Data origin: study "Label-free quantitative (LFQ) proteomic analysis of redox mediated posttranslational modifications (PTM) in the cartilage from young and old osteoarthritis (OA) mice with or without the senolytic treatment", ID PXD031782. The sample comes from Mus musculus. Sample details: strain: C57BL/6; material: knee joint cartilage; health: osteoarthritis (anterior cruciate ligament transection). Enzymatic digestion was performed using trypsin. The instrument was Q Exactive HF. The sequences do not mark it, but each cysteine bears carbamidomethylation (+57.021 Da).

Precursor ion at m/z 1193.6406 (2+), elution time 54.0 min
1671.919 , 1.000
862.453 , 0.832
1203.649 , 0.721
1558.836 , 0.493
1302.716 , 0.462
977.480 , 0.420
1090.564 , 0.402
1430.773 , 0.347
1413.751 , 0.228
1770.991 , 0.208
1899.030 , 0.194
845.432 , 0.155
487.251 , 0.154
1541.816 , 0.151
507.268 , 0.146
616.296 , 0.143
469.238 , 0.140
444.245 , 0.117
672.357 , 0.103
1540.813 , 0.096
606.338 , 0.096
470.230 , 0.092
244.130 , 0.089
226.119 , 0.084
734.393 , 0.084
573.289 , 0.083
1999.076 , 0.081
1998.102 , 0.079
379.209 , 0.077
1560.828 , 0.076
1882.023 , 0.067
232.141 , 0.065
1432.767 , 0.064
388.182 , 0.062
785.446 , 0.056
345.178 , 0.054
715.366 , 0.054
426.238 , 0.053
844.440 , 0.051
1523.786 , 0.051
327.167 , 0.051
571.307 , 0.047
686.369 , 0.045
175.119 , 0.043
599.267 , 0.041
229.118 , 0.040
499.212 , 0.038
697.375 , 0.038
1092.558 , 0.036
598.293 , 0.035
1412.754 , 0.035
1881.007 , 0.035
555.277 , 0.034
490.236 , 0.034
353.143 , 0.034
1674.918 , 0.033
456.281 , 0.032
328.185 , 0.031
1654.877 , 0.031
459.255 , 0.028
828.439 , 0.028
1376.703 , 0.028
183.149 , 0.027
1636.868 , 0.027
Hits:
  (carb)-TDKVEVLQQVLLDQQVQFGR [fair]
  TDK(carb)VEVLQQVLLDQQVQFGR [speculative]
The doubt is over which residue is modified.
Protein: Lactotransferrin (Ltf, P08071)
Annotated peaks (top candidate):
1671.919 , 1.000 = y14
862.453 , 0.832 = y7
1203.649 , 0.721 = y10
1558.836 , 0.493 = y13
1302.716 , 0.462 = y11
977.480 , 0.420 = y8
1090.564 , 0.402 = y9
1430.773 , 0.347 = y12
1413.751 , 0.228 = y12-NH3
1770.991 , 0.208 = y15
1899.030 , 0.194 = n/a
845.432 , 0.155 = y7-NH3
487.251 , 0.154 = b4
1541.816 , 0.151 = y13-NH3
507.268 , 0.146 = y4
616.296 , 0.143 = b5
469.238 , 0.140 = b4-H2O
444.245 , 0.117 = n/a
672.357 , 0.103 = n/a
1540.813 , 0.096 = y13-H2O
606.338 , 0.096 = y5
470.230 , 0.092 = b4-NH3
244.130 , 0.089 = internal DK
226.119 , 0.084 = n/a
734.393 , 0.084 = y6
573.289 , 0.083 = n/a
1999.076 , 0.081 = n/a
1998.102 , 0.079 = n/a
379.209 , 0.077 = y3
1560.828 , 0.076 = n/a
1882.023 , 0.067 = y16-H2O
232.141 , 0.065 = y2
1432.767 , 0.064 = n/a
388.182 , 0.062 = b3
785.446 , 0.056 = n/a
345.178 , 0.054 = n/a
715.366 , 0.054 = b6
426.238 , 0.053 = n/a
844.440 , 0.051 = n/a
1523.786 , 0.051 = n/a
327.167 , 0.051 = n/a
571.307 , 0.047 = n/a
686.369 , 0.045 = n/a
175.119 , 0.043 = y1
599.267 , 0.041 = b5-NH3
229.118 , 0.040 = internal VE
499.212 , 0.038 = n/a
697.375 , 0.038 = n/a
1092.558 , 0.036 = n/a
598.293 , 0.035 = n/a
1412.754 , 0.035 = y12-H2O
1881.007 , 0.035 = n/a
555.277 , 0.034 = n/a
490.236 , 0.034 = y4-NH3
353.143 , 0.034 = n/a
1674.918 , 0.033 = n/a
456.281 , 0.032 = internal KVEV
328.185 , 0.031 = internal VEV
1654.877 , 0.031 = n/a
459.255 , 0.028 = a4
828.439 , 0.028 = b7
1376.703 , 0.028 = n/a
183.149 , 0.027 = n/a
1636.868 , 0.027 = n/a